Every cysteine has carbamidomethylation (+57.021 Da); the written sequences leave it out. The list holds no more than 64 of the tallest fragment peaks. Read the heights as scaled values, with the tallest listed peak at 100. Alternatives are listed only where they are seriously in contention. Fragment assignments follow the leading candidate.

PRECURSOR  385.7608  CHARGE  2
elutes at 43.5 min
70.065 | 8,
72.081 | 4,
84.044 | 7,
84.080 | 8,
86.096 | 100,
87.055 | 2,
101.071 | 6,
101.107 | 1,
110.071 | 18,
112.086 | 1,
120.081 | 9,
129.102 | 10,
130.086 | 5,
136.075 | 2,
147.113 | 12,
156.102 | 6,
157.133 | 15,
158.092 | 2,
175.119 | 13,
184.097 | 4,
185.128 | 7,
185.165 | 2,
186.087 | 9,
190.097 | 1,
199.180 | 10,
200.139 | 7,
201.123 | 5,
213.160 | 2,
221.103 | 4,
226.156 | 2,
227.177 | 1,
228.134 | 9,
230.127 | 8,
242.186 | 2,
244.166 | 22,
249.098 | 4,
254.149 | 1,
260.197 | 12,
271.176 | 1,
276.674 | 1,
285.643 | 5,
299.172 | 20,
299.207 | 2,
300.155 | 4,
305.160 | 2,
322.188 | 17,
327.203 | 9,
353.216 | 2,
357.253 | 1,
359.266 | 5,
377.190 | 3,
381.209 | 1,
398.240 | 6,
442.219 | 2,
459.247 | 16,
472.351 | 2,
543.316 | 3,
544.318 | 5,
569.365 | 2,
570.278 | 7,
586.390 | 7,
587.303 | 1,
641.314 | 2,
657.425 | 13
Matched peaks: y1 +K (147.11); y2 +L (260.20); y3 +V (359.27); y4 +L (472.35); y5 +N (586.39); y6 +A (657.43); b2 +LA (185.13); b3 +N (299.17); y1-H2O (129.10); y1-NH3 (130.09); y2-H2O (242.19); y5-NH3 (569.37); a2 (157.13); a3 (271.18); int. AN-CO (158.09); int. LV-CO (185.17); int. AN (186.09); int. NL-CO (200.14); int. LV (213.16); int. NL (228.13); int. NLV (327.20); int. ANLV (398.24); imm(V) (72.08); imm(K-NH3) (84.08); imm(L/I) (86.10); imm(N) (87.06); imm(K) (101.11)
Hits:
1) LANLVLK, 0.99
Modifications: none
Theoretical neutral mass: 769.5062 Da
Mass error: +1.1 ppm
Bonds covered: 6 of 6
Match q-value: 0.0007
Observed mass: 769.507 Da

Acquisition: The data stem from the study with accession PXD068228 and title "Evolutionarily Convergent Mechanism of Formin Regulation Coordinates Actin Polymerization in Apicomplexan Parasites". Source species: Toxoplasma gondii ME49. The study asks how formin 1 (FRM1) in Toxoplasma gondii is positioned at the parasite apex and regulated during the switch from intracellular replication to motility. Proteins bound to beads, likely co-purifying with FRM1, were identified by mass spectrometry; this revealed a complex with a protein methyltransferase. Sample details: strain: ME49; extract: in-gel tryptic digest. Proteolysis was carried out with trypsin. What were the spectra measured on? Orbitrap Eclipse.